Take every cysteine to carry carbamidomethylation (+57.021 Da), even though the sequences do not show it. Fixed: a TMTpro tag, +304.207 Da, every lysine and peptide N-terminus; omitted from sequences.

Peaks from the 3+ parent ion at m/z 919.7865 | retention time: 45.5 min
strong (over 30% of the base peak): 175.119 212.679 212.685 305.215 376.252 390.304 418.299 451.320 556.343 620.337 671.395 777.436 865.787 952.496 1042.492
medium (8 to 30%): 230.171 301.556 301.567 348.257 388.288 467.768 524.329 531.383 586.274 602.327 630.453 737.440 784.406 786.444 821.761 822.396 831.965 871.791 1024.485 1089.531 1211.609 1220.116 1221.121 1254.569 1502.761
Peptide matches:
#1 ILVSSSRPQS[Phospho]PDHM[Oxidation]SDASISSR: 65%
#2 ILVS[Phospho]SSRPQSPDHM[Oxidation]SDASISSR: 10%
#3 ILVSSS[Phospho]RPQSPDHM[Oxidation]SDASISSR: 5%
Too few site-determining ions to place the modification firmly.
Observed mass: 2756.338 Da
Ion assignments (first sequence):
620.34,y6
1042.49,y10-CH4SO
305.22,whole tag
418.30,b1
777.44,b12-H3PO4++
175.12,y1
390.30,a1
671.40,b10-H3PO4++
531.38,b2
1254.57,y12-CH4SO
630.45,b3
524.33,b7++
822.40,y8
602.33,y6-H2O

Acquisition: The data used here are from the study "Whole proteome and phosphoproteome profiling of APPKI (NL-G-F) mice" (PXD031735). The analysed material came from Mus musculus. Conditions of this sample: material: brain. Protease: trypsin. Fragmentation was carried out by HCD, with Q Exactive HF as the instrument.